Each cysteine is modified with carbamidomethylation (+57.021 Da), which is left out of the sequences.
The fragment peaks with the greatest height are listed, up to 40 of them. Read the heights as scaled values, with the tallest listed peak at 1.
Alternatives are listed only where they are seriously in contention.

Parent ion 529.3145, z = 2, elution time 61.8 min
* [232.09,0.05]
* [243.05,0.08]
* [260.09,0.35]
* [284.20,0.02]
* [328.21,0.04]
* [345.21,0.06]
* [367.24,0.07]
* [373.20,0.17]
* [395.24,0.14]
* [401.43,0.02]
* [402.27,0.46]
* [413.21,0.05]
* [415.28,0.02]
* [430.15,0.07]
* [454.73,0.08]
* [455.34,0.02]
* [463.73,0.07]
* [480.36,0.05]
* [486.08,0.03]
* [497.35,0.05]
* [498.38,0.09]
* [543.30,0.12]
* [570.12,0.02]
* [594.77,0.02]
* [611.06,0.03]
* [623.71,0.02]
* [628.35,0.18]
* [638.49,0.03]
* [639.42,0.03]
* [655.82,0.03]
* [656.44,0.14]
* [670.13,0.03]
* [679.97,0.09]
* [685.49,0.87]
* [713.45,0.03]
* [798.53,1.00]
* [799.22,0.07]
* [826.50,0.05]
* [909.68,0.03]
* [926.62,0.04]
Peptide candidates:
1) MQLGLIVQR, 99%
Chemical formula: C46H84N14O12S | Monoisotopic mass: 1056.6114 Da | Bond coverage: 6 of 8 | From protein: RCG29072 (rCG_29072, A6HVH3) | Residues: 1-9 | Precursor neutral mass: 1056.614 Da | Residues whose order the peaks leave open: V7-R9
Annotated peaks:
232.09: a2
243.05: b2-NH3
260.09: b2
345.21: a3
373.20: b3
402.27: y3
413.21: b4-NH3
430.15: b4
497.35: y4-H2O
498.38: y4-NH3
543.30: b5
628.35: y5
638.49: b6-H2O
656.44: b6
685.49: y6
798.53: y7
926.62: y8

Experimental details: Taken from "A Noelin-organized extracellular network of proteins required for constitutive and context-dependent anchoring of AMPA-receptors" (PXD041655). Species in the dataset: Mus musculus and Rattus norvegicus. Conditions of this sample: method: Orbitrap Elite, nanoLC-MS/MS, CID top-10, positive; genotype: Noelin-1 knockout; treatment: affinity purification with anti-Noelin-1 antibody (commercial). Cleaved with trypsin. The fragments were produced by CID. The fragment scans are low resolution (about ±0.5 m/z).